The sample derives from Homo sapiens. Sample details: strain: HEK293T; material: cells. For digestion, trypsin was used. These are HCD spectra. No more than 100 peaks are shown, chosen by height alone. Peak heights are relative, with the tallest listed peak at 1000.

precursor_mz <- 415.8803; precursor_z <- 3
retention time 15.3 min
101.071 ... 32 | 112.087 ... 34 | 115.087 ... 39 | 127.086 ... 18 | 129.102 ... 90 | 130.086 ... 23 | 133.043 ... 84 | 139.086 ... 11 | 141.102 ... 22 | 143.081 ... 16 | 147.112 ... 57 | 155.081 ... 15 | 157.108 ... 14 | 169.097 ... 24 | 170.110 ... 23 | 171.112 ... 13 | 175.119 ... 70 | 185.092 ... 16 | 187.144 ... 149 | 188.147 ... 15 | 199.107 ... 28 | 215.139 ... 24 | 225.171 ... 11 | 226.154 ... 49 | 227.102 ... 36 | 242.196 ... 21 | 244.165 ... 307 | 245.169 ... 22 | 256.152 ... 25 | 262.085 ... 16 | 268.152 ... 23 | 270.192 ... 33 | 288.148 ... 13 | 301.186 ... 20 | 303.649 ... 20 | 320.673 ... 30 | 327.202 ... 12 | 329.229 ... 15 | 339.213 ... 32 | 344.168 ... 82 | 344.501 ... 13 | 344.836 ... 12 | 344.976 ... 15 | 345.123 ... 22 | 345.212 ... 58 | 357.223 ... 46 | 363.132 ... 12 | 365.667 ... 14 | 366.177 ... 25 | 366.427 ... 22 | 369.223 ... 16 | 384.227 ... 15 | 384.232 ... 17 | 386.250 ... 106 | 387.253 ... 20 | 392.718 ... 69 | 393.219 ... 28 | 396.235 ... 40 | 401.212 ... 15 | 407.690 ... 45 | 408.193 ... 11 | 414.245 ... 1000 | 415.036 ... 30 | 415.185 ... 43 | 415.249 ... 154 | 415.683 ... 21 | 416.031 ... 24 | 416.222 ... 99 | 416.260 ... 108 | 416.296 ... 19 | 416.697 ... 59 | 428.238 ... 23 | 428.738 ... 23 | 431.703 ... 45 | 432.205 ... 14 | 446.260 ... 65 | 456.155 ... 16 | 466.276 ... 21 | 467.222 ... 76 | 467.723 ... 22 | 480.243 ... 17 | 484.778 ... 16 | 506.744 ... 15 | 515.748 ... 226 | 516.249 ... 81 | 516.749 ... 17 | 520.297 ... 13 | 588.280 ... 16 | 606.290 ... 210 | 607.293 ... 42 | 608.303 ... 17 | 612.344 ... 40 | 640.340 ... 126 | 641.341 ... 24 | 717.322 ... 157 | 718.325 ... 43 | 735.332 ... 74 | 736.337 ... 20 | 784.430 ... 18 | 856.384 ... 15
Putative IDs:
1. RISGPEC[Carbamidomethyl]TTPK, near certain
PTMs: carbamidomethylation on C7
Matched intensity: 63%
Protein's organism: Homo sapiens
Fragment annotation: 112.09 imm(R-NH3), 127.09 b2-NH3++, 129.10 y1-H2O, 130.09 y1-NH3, 133.04 imm(C(cam)), 147.11 y1, 155.08 int(GP), 170.11 b3-H2O++, 171.11 int(TP-CO), 199.11 int(TP), 226.15 y2-H2O, 227.10 int(PE), 242.20 a2, 244.17 y2, 245.17 y2 isotope, 256.15 b5++, 262.09 int(C[Carbamidomethyl]T), 270.19 b2, 303.65 y5++, 320.67 b6++, 327.20 y3-H2O, 329.23 a3, 339.21 b3-H2O, 345.12 int(C[Carbamidomethyl]TT-H2O), 345.21 y3, 357.22 b3, 363.13 int(C[Carbamidomethyl]TT), 386.25 a4, 387.25 a4 isotope, 396.24 b4-H2O, 407.69 y7-H2O++, 408.19 y7-H2O++ isotope, 414.25 b4, 415.25 b4 isotope, 446.26 y4, 588.28 y5-H2O, 606.29 y5, 607.29 y5 isotope, 612.34 a6, 640.34 b6, 641.34 b6 isotope, 717.32 y6-H2O, 718.33 y6-H2O isotope, 735.33 y6, 736.34 y6 isotope